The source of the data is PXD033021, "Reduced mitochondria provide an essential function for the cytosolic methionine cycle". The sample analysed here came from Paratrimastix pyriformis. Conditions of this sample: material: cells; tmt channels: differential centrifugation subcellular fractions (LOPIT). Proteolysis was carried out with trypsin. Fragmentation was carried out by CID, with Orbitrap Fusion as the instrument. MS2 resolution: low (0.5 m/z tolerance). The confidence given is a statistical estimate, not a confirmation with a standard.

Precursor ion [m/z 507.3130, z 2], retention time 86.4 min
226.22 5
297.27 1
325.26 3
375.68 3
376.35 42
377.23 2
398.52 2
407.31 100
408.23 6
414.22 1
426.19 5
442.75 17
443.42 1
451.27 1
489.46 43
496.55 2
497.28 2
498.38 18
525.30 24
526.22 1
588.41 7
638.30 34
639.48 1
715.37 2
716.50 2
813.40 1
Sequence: [+42.0106]-SAPQVLK[+229.1629] [0.99]
Modified residues: acetylation on the N-terminus and a TMT 6/10/11-plex tag on K7
Elemental formula: C43[13C]4H81N10[15N]O13
Theoretical neutral mass: 1012.6120 Da
Precursor error: -0.5 ppm
Backbone bonds with an ion: 6 of 6
Protein's organism: Paratrimastix pyriformis
Peak assignments: 407.31 [y5++], 489.46 [y2], 376.35 [y1], 638.30 [b6], 525.30 [b5], 498.38 [precursor-H2O++], 442.75 [y6++], 588.41 [y3], 426.19 [b4], 497.28 [a5], 716.50 [y4], 377.23 [y1 iso1], 639.48 [b6 iso1], 526.22 [b5 iso1]